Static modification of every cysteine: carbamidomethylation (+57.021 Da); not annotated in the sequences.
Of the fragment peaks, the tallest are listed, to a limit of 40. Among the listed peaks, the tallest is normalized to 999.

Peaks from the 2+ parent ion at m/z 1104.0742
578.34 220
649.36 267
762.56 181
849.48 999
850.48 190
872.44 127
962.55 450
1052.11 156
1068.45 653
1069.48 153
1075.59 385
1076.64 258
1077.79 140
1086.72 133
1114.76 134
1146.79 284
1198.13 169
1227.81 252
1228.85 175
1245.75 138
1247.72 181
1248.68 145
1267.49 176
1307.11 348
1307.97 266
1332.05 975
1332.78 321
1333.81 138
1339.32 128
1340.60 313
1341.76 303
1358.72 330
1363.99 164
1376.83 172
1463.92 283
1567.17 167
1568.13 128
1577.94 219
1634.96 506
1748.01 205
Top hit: AVSMALGNSETALISLASAAMAK, very high
Formula: C93H163N25O32S2; Mass error: +0.0 ppm; Intensity explained: 55%; Backbone bonds with an ion: 14 of 22; Precursor neutral mass: 2206.134 Da
Peaks accounted for: 849.48 y9, 1068.45 y22++, 1634.96 y17, 962.55 y10, 1075.59 y11, 1358.72 b14, 1146.79 y12, 1463.92 y15, 649.36 y7, 1076.64 y11 isotope, 578.34 y6, 1577.94 y16, 1748.01 y18, 850.48 y9 isotope, 762.56 y8, 1247.72 y13, 1376.83 y14, 1248.68 y13 isotope, 1245.75 b13

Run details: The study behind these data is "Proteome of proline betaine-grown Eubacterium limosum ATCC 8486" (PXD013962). The sample comes from Eubacterium limosum. The proteins were cleaved with trypsin. Source instrument: Orbitrap Fusion. Low-resolution MS/MS; allow 0.5 m/z on fragment masses.